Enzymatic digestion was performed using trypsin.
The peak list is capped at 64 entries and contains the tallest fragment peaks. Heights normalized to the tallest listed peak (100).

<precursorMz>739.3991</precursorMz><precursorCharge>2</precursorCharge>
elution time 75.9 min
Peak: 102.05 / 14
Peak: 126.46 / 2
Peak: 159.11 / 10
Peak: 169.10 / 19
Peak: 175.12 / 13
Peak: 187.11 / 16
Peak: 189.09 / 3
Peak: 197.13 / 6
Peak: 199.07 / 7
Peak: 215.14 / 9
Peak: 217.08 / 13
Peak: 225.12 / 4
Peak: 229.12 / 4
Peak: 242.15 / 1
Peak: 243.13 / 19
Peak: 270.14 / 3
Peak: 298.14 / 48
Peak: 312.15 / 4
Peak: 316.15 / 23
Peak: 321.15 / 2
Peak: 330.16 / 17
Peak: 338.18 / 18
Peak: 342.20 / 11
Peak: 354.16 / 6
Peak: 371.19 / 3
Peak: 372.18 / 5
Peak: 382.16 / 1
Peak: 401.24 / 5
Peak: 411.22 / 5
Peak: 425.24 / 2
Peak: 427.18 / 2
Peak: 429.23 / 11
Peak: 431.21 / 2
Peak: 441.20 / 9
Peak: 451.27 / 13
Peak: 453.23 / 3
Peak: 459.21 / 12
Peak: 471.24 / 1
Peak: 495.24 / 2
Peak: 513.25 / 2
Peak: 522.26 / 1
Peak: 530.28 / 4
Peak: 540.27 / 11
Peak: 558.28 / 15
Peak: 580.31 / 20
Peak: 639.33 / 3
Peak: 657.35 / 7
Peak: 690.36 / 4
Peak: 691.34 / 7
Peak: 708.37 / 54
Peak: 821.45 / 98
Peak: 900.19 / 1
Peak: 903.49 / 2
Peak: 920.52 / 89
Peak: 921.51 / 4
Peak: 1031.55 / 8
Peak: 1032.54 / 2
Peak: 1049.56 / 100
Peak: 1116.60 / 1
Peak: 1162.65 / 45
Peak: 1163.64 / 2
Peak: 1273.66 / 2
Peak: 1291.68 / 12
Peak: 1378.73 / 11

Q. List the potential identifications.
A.
- VSELEVIQELYR, 99%

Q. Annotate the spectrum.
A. 175.12 is y1+ | 338.18 is y2+ | 451.27 is y3+ | 580.31 is y4+ | 708.37 is y5+ | 821.45 is y6+ | 411.22 is y6++ | 920.52 is y7+ | 1049.56 is y8+ | 1162.65 is y9+ | 1291.68 is y10+ | 1378.73 is y11+ | 187.11 is b2+ | 316.15 is b3+ | 429.23 is b4+ | 558.28 is b5+ | 657.35 is b6+ | 321.15 is y2-NH3+ | 690.36 is y5-H2O+ | 691.34 is y5-NH3+ | 903.49 is y7-NH3+ | 1031.55 is y8-H2O+ | 1032.54 is y8-NH3+ | 1273.66 is y10-H2O+ | 169.10 is b2-H2O+ | 298.14 is b3-H2O+ | 540.27 is b5-H2O+ | 639.33 is b6-H2O+ | 159.11 is a2+ | 401.24 is a4+ | 530.28 is a5+ | 189.09 is int(SE-CO) | 199.07 is int(SE-H2O) | 215.14 is int(EL-CO) | 217.08 is int(SE) | 225.12 is int(EL-H2O) | 229.12 is int(EV) | 242.15 is int(IQ) | 243.13 is int(EL) | 312.15 is int(SEL-H2O) | 330.16 is int(SEL) | 342.20 is int(LEV) | 354.16 is int(ELE-H2O) | 371.19 is int(IQE) | 372.18 is int(ELE) | 459.21 is int(SELE) | 102.05 is imm. E